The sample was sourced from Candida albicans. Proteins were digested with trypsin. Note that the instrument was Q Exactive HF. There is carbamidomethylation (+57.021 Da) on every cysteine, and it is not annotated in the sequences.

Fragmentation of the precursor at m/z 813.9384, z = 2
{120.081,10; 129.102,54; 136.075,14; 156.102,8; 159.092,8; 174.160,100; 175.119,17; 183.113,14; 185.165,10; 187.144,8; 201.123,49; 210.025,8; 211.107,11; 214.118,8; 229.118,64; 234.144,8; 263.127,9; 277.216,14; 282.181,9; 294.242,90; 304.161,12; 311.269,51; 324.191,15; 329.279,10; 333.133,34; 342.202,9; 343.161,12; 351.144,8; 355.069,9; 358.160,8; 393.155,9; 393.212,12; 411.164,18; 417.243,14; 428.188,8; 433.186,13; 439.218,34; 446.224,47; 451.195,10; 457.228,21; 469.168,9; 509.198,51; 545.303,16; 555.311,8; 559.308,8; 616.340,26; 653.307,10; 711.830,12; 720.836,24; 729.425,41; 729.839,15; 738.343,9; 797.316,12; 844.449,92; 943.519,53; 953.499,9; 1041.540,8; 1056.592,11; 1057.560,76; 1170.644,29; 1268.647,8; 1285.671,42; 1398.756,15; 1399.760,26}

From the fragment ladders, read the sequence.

Precursor: m/z 813.9384; charge: 2+; neutral mass: 1625.862 Da.

y ions, from the C-terminus, starting at water plus a proton (19.018):
y1 175.119: +156.101 = R
y2 304.161: +129.042 = E
y3 417.243: +113.082 = L/I
y4 545.303: +128.060 = Q
y5 616.340: +71.037 = A
y6 729.425: +113.085 = L/I
y7 844.449: +115.024 = D
y8 943.519: +99.070 = V
y9 1057.560: +114.041 = N
y10 1170.644: +113.084 = L/I
y11 1285.671: +115.027 = D
y12 1398.756: +113.085 = L/I
Gap from the last y ion to MH+: 228.11 = a gap that may be D + L/I, or E + V (this step gives no order)

b ladder from the N-terminus, baseline proton = 1.007:
b2 229.118: +228.111 = a gap that may be D + L/I, or E + V, or M + P (this step gives no order)
b3 342.202: +113.084 = L/I
b4 457.228: +115.026 = D

These steps get as far as [gap 228.111]LDLNVDLAQLER, leaving the gaps open. Read L as L or I.

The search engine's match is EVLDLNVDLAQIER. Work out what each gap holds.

EV weighs 228.111, for the gap of 228.111.
Total: 1625.862 Da calculated, 1625.862 Da from the precursor.

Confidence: 99%
Assigned peaks: 175.119 y1+, 304.161 y2+, 417.243 y3+, 545.303 y4+, 616.340 y5+, 729.425 y6+, 844.449 y7+, 943.519 y8+, 1057.560 y9+, 1170.644 y10+, 1285.671 y11+, 1398.756 y12+, 229.118 b2+, 342.202 b3+, 457.228 b4+, 1268.647 y11-NH3+, 211.107 b2-H2O+, 324.191 b3-H2O+, 439.218 b4-H2O+, 201.123 a2+, 214.118 NV internal, 343.161 DLN internal